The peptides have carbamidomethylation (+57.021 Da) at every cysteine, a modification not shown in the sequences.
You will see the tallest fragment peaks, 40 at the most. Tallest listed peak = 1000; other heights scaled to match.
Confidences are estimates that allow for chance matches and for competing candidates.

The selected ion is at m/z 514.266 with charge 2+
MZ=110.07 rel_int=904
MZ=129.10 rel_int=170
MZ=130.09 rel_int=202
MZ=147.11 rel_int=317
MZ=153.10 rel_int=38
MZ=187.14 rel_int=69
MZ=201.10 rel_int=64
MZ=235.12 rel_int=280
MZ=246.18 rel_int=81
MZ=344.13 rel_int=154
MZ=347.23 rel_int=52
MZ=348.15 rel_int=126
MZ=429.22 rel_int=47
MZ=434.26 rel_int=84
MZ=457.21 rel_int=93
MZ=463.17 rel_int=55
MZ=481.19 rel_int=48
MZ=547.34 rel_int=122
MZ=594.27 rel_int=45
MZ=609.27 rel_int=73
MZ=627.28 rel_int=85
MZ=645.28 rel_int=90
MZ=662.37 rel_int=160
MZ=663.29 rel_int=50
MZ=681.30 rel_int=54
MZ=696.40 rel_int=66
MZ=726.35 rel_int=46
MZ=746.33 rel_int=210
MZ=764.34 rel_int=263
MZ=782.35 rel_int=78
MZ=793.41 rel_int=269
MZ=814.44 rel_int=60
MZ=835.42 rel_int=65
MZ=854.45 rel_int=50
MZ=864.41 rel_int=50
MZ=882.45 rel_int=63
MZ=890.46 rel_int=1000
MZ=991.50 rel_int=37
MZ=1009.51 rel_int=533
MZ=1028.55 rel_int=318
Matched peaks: y1 (147.11), y2 (246.18), y3 (347.23), y4 (434.26), y5 (547.34), y6 (662.37), y7 (793.41), y8 (890.46), b2 (235.12), b4 (481.19), b5 (594.27), b6 (681.30), b7 (782.35), y1-H2O (129.10), y1-NH3 (130.09), b3-H2O (348.15), b4-H2O (463.17), b6-H2O (663.29), b7-H2O (764.34), int. PMD (344.13), int. PMDL (457.21), imm. H (110.07)
First choice: HPMDLSTVK (99%)
Molecular formula: C44H74N12O14S
Monoisotopic mass: 1026.5168 Da
Backbone bonds with an ion: 8 of 8
Measured neutral mass: 1026.517 Da

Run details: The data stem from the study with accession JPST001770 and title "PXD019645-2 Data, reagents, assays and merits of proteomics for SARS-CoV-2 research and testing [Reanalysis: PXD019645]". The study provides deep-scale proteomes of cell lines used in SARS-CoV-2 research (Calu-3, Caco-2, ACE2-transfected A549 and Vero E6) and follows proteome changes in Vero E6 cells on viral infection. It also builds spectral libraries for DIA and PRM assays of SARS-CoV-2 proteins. For digestion, trypsin was used. The spectra were recorded on Orbitrap Fusion Lumos.